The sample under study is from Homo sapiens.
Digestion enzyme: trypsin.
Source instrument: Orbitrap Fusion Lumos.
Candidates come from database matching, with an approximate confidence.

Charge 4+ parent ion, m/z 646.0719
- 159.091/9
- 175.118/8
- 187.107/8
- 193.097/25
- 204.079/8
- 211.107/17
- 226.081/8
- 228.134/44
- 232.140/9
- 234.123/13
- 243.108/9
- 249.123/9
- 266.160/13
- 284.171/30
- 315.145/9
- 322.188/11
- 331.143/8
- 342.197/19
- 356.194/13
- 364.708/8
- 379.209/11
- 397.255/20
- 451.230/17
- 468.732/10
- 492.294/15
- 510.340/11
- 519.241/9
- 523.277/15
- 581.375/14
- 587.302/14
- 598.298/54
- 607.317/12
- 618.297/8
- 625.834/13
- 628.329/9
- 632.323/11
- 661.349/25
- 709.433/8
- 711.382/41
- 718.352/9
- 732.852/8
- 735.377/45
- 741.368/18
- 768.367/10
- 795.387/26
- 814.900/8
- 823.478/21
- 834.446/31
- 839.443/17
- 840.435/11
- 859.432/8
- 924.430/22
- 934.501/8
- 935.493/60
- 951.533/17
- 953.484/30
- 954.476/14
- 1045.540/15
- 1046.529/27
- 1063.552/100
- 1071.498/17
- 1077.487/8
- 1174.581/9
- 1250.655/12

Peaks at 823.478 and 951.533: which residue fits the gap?
A residue mass of 128.059, that of glutamine (Q), matches the observed gap of 128.055.

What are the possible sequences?
LAHEFLQNFC(+57.02)AGNQQNQALLHK
Assignment confidence: 99%

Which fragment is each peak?
243.108 [int AGN], 266.160 [y2-H2O], 284.171 [y2], 322.188 [b3], 356.194 [b6^2+], 397.255 [y3], 451.230 [b4], 468.732 [b8-NH3^2+], 510.340 [y4], 581.375 [y5], 598.298 [b5], 625.834 [y11^2+], 661.349 [y12^2+], 709.433 [y6], 711.382 [b6], 732.852 [y13-NH3^2+], 741.368 [y13^2+], 814.900 [y14^2+], 823.478 [y7], 839.443 [b7], 934.501 [y8-NH3], 951.533 [y8], 953.484 [b8], 1250.655 [y11]
Further peaks fit a co-eluting peptide: VQQTVQDLFGR/2 at m/z 645.84, with 175.118 [y1], 228.134 [b2], 232.140 [y2], 379.209 [y3], 492.294 [y4], 607.317 [y5], 735.377 [y6], 834.446 [y7], 935.493 [y8], 1063.552 [y9]